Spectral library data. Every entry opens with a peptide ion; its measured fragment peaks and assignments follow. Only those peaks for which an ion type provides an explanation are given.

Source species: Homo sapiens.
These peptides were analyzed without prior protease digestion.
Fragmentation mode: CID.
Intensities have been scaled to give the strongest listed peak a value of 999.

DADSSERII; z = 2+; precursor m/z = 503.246
159.076 = 121 a2
187.071 = 172 b2
203.066 = 42 internal-DS
245.185 = 121 y2
302.097 = 288 b3
371.119 = 54 b4-H2O
381.156 = 123 b7++
389.129 = 268 b4
401.207 = 101 y7-H2O++
401.287 = 166 y3
410.213 = 84 y7++
428.692 = 152 b8-H2O++
437.698 = 433 b8++
458.150 = 118 b5-H2O
476.161 = 108 b5
530.329 = 343 y4
587.194 = 41 b6-H2O
605.203 = 59 b6
617.361 = 415 y5
704.392 = 468 y6
761.305 = 420 b7
801.411 = 126 y7-H2O
819.419 = 525 y7
856.378 = 130 b8-H2O
874.389 = 999 b8
Probability correct: 99%

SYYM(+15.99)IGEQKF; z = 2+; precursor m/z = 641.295
223.107 = 284 a2
251.102 = 152 b2
257.160 = 42 internal-QK
294.181 = 227 y2
311.104 = 55 internal-YM(+15.99)
315.129 = 99 internal-GEQ
404.228 = 88 y3-H2O
405.212 = 96 y3-NH3
414.165 = 188 b3
422.239 = 159 y3
424.191 = 47 internal-YM(+15.99)I
443.224 = 353 internal-GEQK
507.241 = 32 y8-H2O++
507.732 = 74 y8-NH3++
516.246 = 999 y8++
533.271 = 54 y4-H2O
543.189 = 120 b4-H2O
549.749 = 62 b9-H2O++
551.282 = 193 y4
558.755 = 326 b9++
561.200 = 662 b4
591.277 = 82 y5-NH3
597.777 = 61 y9++
608.304 = 790 y5
610.288 = 182 b5-CH4SO
646.291 = 84 a5
656.274 = 137 b5-H2O
667.307 = 48 b6-CH4SO
674.285 = 880 b5
704.359 = 61 y6-NH3
713.297 = 76 b6-H2O
721.387 = 648 y6
731.307 = 210 b6
842.339 = 113 b7-H2O
860.349 = 301 b7
868.423 = 362 y7
924.406 = 40 b8-CH4SO
970.396 = 114 b8-H2O
988.407 = 648 b8
1014.460 = 126 y8-NH3
1031.485 = 831 y8
1116.500 = 283 b9
Probability correct: 99%

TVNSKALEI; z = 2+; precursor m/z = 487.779
173.128 = 264 a2
201.123 = 236 b2
243.133 = 101 y2-H2O
261.144 = 35 y2
315.166 = 22 b3
330.177 = 20 internal-NSK
374.228 = 12 y3
378.715 = 12 y7-H2O++
387.721 = 14 y7++
402.198 = 16 b4
413.226 = 51 b8-H2O++
422.232 = 95 b8++
445.265 = 32 y4
530.293 = 42 b5
573.359 = 23 y5
601.330 = 22 b6
660.392 = 69 y6
714.414 = 178 b7
756.425 = 53 y7-H2O
774.435 = 999 y7
825.449 = 11 b8-H2O
843.456 = 334 b8
Probability correct: 99%

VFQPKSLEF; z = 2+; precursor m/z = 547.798
166.086 = 84 y1
219.149 = 158 a2
247.144 = 186 b2
276.134 = 39 internal-FQ
277.118 = 59 y2-H2O
295.129 = 18 y2
375.202 = 304 b3
415.723 = 230 y7-H2O++
424.729 = 122 y7++
456.252 = 11 b8-H2O++
465.258 = 77 b8++
498.263 = 44 y8++
555.313 = 46 internal-PKSLE
623.341 = 10 y5
702.382 = 33 y6-H2O
720.392 = 999 y6
800.466 = 93 b7
830.441 = 31 y7-H2O
831.425 = 102 y7-NH3
848.450 = 306 y7
929.508 = 471 b8
995.518 = 11 y8
Probability correct: 99%

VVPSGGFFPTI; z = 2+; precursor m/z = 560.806
171.149 = 28 a2
199.107 = 13 internal-PT
199.144 = 73 b2
233.149 = 14 y2
312.191 = 13 y3-H2O
330.202 = 258 y3
383.228 = 49 b4
446.202 = 42 internal-PSGGF
459.260 = 15 y4-H2O
477.270 = 999 y4
497.271 = 38 b6
593.270 = 53 internal-PSGGFF
624.338 = 35 y5
644.339 = 998 b7
681.358 = 13 y6
738.381 = 89 y7
791.409 = 303 b8
904.455 = 154 y9-H2O
922.466 = 248 y9
989.512 = 81 b10
Probability correct: 99%

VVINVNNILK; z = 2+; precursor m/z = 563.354
171.149 = 110 a2
199.144 = 183 b2
228.134 = 36 internal-IN
260.196 = 61 y2
312.228 = 66 b3
327.202 = 22 internal-VIN
373.280 = 25 y3
409.245 = 23 b4-NH3
426.270 = 70 b4
455.771 = 45 y8-NH3++
464.284 = 679 y8++
487.323 = 54 y4
497.344 = 20 a5
508.312 = 70 b5-NH3
513.818 = 34 y9++
525.339 = 142 b5
584.339 = 14 y5-NH3
601.366 = 449 y5
622.354 = 12 b6-NH3
639.382 = 23 b6
700.434 = 246 y6
736.398 = 12 b7-NH3
753.424 = 15 b7
797.448 = 13 y7-NH3
814.477 = 556 y7
849.477 = 64 b8-NH3
866.509 = 69 b8
910.534 = 46 y8-NH3
927.561 = 999 y8
962.566 = 60 b9-NH3
979.593 = 112 b9
1026.630 = 13 y9
Probability correct: 99%